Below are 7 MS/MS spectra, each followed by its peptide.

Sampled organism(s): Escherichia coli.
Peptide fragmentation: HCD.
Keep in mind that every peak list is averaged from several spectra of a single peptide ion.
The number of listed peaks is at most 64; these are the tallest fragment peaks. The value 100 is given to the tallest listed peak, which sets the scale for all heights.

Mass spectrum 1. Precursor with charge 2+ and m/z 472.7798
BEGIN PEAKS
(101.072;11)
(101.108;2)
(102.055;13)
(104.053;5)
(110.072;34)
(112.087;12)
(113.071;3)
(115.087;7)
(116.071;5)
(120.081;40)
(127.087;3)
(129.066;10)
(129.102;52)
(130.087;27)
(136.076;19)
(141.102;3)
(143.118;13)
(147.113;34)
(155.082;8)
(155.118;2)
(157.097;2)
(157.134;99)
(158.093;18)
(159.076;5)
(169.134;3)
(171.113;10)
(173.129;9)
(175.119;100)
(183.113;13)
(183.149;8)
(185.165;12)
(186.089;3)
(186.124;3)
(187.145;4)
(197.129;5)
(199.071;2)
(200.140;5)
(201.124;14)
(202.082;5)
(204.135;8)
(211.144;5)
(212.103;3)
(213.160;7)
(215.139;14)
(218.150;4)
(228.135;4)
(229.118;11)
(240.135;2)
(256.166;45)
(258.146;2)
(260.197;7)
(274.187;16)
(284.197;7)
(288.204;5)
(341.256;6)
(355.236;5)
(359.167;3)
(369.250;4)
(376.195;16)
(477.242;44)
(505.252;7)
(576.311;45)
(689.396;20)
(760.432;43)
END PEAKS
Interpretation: AIALVTGGSR (confidence 0.99)
PTMs: none; Cleavages seen: 6 of 9; Taxon: Escherichia coli; Order taken from the database: A1-I2, G7-S9
Assignments: 175.119 -> y1, 376.195 -> y4, 477.242 -> y5, 576.311 -> y6, 689.396 -> y7, 760.432 -> y8, 256.166 -> b3, 369.250 -> b4, 158.093 -> y1-NH3, 359.167 -> y4-NH3, 157.134 -> a2, 341.256 -> a4, 159.076 -> int TG, 173.129 -> int VT-CO, 183.113 -> int VT-H2O, 185.165 -> int LV-CO, 201.124 -> int VT, 202.082 -> int GGS, 213.160 -> int LV, 240.135 -> int VTG-H2O, 258.146 -> int VTG, 284.197 -> int ALV, 112.087 -> immonium R-NH3

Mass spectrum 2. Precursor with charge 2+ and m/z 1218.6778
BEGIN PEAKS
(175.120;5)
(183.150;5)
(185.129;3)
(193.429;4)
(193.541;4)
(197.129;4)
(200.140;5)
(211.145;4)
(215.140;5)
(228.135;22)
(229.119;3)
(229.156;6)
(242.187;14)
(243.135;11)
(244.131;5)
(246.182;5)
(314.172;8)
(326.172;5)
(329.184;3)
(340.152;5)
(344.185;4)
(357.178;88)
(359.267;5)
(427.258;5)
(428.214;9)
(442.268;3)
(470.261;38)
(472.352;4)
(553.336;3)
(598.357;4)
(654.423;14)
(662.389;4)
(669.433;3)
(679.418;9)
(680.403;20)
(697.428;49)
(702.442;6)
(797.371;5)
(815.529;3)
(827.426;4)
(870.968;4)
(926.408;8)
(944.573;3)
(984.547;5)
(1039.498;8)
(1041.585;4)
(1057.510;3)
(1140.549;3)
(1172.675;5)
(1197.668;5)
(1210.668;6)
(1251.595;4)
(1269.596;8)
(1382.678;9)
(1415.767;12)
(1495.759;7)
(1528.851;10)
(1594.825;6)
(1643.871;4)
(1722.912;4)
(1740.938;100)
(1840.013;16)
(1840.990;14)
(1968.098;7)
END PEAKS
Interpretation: AIEIK[Acetyl]VPDIGADEVEITEILVK (confidence 0.98)
PTMs: acetylation on K5; Cleavages seen: 15 of 21; Taxon: Escherichia coli; Order taken from the database: A1-I2, G10-D12, E13-V14, T17-E18, V21-K22
Assignments: 246.182 -> y2, 359.267 -> y3, 472.352 -> y4, 702.442 -> y6, 815.529 -> y7, 944.573 -> y8, 1172.675 -> y10, 1415.767 -> y13, 1528.851 -> y14, 1643.871 -> y15, 1740.938 -> y16, 870.968 -> y16^2+, 1840.013 -> y17, 185.129 -> b2, 314.172 -> b3, 427.258 -> b4, 229.156 -> y2-NH3, 1722.912 -> y16-H2O, 326.172 -> int PDI, 344.185 -> int EIT, 357.178 -> int DIGA, 1840.990 -> y17 M+1

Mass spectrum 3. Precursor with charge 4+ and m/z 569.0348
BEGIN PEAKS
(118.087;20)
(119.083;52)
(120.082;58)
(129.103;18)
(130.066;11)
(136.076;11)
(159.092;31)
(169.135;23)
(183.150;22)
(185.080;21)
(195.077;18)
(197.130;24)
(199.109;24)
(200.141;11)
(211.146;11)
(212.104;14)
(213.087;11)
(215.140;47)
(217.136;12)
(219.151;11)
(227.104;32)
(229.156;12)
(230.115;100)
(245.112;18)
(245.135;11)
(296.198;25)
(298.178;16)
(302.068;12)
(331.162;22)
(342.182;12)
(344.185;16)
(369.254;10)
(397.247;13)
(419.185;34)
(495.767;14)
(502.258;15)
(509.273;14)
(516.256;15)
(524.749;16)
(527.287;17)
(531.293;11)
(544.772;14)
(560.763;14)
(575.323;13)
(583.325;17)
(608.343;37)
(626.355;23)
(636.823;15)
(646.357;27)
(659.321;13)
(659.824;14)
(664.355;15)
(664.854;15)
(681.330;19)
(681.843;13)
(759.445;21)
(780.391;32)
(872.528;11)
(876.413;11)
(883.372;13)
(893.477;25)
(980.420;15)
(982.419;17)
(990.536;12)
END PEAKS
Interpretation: ANHVGDWGTQFGMLIAWLEK (confidence 0.90)
PTMs: none; Cleavages seen: 5 of 19; Taxon: Escherichia coli; Order taken from the database: A1-G8, T9-M13, W17-K20
Assignments: 575.323 -> y4, 646.357 -> y5, 759.445 -> y6, 872.528 -> y7, 419.185 -> b8^2+, 129.103 -> y1-H2O, 130.066 -> y2-NH3^2+, 120.082 -> immonium F, 159.092 -> immonium W

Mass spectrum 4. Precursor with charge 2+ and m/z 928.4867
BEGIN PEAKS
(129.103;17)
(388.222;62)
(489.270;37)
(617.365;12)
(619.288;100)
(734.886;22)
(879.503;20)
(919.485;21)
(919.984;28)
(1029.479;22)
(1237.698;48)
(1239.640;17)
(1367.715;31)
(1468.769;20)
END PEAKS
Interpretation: AFREDPQANPLKTPSGK (confidence 0.90)
PTMs: none; Cleavages seen: 5 of 16; Taxon: Escherichia coli; Order taken from the database: A1-D5, P6-N9, P10-L11, P14-K17
Assignments: 388.222 -> y4, 489.270 -> y5, 617.365 -> y6, 1237.698 -> y12, 619.288 -> b5, 1029.479 -> b9, 1367.715 -> b12, 1468.769 -> b13, 734.886 -> b13^2+, 129.103 -> y1-H2O, 919.485 -> p-H2O^2+, 919.984 -> p-NH3^2+

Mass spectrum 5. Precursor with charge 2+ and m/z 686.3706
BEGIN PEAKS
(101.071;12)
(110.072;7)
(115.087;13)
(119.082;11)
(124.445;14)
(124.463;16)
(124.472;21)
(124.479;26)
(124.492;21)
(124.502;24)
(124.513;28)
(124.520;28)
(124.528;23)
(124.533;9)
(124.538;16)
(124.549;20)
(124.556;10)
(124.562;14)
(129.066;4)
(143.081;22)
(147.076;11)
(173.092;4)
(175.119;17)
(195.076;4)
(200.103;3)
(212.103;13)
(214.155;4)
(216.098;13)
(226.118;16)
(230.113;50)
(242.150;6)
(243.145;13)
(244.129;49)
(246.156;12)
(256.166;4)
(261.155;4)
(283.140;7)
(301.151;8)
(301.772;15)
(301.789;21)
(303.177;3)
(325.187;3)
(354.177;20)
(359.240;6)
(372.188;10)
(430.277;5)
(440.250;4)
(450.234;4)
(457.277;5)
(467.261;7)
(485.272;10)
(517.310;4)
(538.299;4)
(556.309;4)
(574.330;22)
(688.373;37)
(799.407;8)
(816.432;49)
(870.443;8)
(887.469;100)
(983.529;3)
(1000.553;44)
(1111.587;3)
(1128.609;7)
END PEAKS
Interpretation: AATQLAQNGSALAR (confidence 0.99)
PTMs: none; Cleavages seen: 12 of 13; Taxon: Escherichia coli; Order taken from the database: none
Assignments: 175.119 -> y1, 246.156 -> y2, 359.240 -> y3, 430.277 -> y4, 517.310 -> y5, 574.330 -> y6, 688.373 -> y7, 816.432 -> y8, 887.469 -> y9, 1000.553 -> y10, 1128.609 -> y11, 143.081 -> b2, 244.129 -> b3, 372.188 -> b4, 485.272 -> b5, 556.309 -> b6, 799.407 -> y8-NH3, 870.443 -> y9-NH3, 983.529 -> y10-NH3, 1111.587 -> y11-NH3, 226.118 -> b3-H2O, 354.177 -> b4-H2O, 467.261 -> b5-H2O, 538.299 -> b6-H2O, 115.087 -> a2, 457.277 -> a5, 173.092 -> int AT, 200.103 -> int AQ, 212.103 -> int TQ-H2O, 214.155 -> int QL-CO, 216.098 -> int GSA, 230.113 -> int TQ, 242.150 -> int QL, 256.166 -> int ALA, 283.140 -> int ATQ-H2O, 301.151 -> int ATQ, 101.071 -> immonium Q

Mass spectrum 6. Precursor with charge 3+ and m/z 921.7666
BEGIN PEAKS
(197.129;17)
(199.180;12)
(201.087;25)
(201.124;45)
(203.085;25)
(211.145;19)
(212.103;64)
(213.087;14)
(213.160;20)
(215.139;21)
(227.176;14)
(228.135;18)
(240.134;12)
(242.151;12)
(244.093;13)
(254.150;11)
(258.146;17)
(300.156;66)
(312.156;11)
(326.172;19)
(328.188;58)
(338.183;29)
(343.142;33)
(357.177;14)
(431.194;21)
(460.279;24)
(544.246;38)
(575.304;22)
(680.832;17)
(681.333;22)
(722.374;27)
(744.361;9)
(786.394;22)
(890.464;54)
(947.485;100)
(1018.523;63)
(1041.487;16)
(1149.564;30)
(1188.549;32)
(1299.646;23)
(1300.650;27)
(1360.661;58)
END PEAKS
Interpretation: AMIDGEAN[Deamidated]ASVELTPNMAGPAFDALEK (confidence 0.85); else another sequence or form (confidence 0.15)
PTMs: deamidation on N8; Cleavages seen: 10 of 26; Order taken from the database: A1-M2, I3-D4, G5-T14, P15-N16, P20-A21, A24-K27
Assignments: 460.279 -> y4, 575.304 -> y5, 722.374 -> y6, 890.464 -> y8, 947.485 -> y9, 1018.523 -> y10, 1149.564 -> y11, 1360.661 -> y13, 680.832 -> y13^2+, 203.085 -> b2, 431.194 -> b4, 258.146 -> y2-H2O, 300.156 -> int DAL, 343.142 -> int PNM, 681.333 -> y13^2+ M+1

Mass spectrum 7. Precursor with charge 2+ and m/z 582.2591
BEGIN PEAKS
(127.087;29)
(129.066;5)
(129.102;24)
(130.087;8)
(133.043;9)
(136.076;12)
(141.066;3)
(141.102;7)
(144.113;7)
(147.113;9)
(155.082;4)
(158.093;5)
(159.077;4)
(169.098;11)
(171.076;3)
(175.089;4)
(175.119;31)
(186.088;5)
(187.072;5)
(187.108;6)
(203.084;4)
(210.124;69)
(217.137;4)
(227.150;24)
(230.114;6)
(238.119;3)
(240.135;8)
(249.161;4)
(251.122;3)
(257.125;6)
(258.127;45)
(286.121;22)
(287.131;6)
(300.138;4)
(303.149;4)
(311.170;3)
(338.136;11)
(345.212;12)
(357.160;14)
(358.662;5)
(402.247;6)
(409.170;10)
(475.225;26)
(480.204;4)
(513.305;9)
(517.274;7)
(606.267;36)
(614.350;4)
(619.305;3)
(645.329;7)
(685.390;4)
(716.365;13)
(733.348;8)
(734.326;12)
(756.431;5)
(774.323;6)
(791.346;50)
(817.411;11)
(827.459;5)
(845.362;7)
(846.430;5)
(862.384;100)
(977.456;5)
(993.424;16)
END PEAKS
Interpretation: ADC[Carbamidomethyl]TAQDLNR (confidence 0.90)
PTMs: carbamidomethylation on C3; Cleavages seen: 7 of 9; Taxon: Escherichia coli; Order taken from the database: A1-D2, L8-N9
Assignments: 175.119 -> y1, 402.247 -> y3, 517.274 -> y4, 645.329 -> y5, 716.365 -> y6, 817.411 -> y7, 977.456 -> y8, 187.072 -> b2, 158.093 -> y1-NH3, 159.077 -> a2, 133.043 -> immonium C(cam)